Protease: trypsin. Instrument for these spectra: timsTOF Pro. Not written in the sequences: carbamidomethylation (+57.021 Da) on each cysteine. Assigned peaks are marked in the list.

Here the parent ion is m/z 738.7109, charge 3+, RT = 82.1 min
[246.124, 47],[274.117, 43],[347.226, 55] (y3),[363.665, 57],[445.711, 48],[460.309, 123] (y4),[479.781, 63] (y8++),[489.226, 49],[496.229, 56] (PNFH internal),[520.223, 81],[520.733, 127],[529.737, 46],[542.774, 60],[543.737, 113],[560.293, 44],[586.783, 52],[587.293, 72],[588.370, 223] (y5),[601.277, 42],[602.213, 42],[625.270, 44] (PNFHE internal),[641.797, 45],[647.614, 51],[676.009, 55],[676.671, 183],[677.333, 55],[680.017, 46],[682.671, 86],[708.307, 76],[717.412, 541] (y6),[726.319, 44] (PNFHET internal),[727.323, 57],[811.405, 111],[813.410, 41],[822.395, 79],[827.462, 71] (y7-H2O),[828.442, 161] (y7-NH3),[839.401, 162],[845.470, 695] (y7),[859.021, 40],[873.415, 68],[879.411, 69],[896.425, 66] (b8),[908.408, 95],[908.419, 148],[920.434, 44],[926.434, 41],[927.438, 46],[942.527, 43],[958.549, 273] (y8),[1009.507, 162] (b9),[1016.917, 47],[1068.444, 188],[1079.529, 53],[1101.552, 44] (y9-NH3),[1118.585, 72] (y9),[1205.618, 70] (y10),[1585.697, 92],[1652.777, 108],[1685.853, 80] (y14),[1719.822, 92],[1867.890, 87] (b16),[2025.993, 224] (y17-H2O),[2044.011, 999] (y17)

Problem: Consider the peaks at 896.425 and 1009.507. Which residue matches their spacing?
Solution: A difference of 113.082 is observed; it matches leucine or isoleucine (L/I), residue mass 113.084.

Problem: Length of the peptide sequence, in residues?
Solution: Its length is 19 residues.

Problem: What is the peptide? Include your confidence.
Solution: GLPNFHETLSCLQEQLTVK - 0.99

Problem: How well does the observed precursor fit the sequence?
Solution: By calculation the m/z is 738.7123, which means an error of -1.9 ppm.

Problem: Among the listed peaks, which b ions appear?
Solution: b8, b9 and b16.

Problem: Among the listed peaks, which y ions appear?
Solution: y3, y4, y5, y6, y7, y8, y9, y10, y14 and y17.

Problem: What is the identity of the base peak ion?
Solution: m/z 2044.011: y17, the last 17 residues (PNFHETLSCLQEQLTVK), charge 1+.